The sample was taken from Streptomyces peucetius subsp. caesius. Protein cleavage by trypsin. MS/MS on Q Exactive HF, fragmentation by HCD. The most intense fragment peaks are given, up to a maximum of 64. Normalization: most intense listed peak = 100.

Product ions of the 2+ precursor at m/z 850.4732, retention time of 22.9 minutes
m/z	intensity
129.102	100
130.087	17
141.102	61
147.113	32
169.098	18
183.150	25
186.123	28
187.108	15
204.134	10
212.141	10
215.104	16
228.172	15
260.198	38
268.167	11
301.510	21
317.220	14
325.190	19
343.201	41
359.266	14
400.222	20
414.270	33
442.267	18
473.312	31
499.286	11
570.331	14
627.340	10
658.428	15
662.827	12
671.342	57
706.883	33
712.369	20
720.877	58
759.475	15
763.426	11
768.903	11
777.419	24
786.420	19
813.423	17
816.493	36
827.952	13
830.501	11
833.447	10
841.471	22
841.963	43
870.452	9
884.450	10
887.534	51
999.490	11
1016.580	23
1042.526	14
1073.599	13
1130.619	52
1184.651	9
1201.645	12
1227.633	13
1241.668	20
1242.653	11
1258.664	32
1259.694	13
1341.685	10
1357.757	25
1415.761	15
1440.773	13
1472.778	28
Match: KVDVQNEAGTK[Carbamidomethyl]NVIK
Probability correct: 90%
Runners-up: nothing close
Monoisotopic mass: 1698.9264 Da | Mass error: +3.2 ppm | Cleavages seen: 14 of 14 | Order not shown by the fragments: none
Marked peaks:
y_1: 147.113
y_2: 260.198
y_3: 359.266
y_4: 473.312
y_5: 658.428
y_6: 759.475
y_7: 816.493
y_8: 887.534
y_9: 1016.580
y_10: 1130.619
y_11: 1258.664
y_12: 1357.757
y_13: 1472.778
y_14++: 786.420
b_2: 228.172
b_3: 343.201
b_4: 442.267
b_5: 570.331
b_7: 813.423
b_8: 884.450
b_10: 1042.526
b_11: 1227.633
b_12: 1341.685
b_12++: 671.342
b_13: 1440.773
b_13++: 720.877
b_14++: 777.419
y_1-H2O: 129.102
y_1-NH3: 130.087
y_11-NH3: 1241.668
b_3-H2O: 325.190
b_12-NH3++: 662.827
b_13-NH3++: 712.369
b_14-NH3++: 768.903
a_4: 414.270
parent-H2O++: 841.471
parent-NH3++: 841.963
internal VD-CO: 187.108
internal VD: 215.104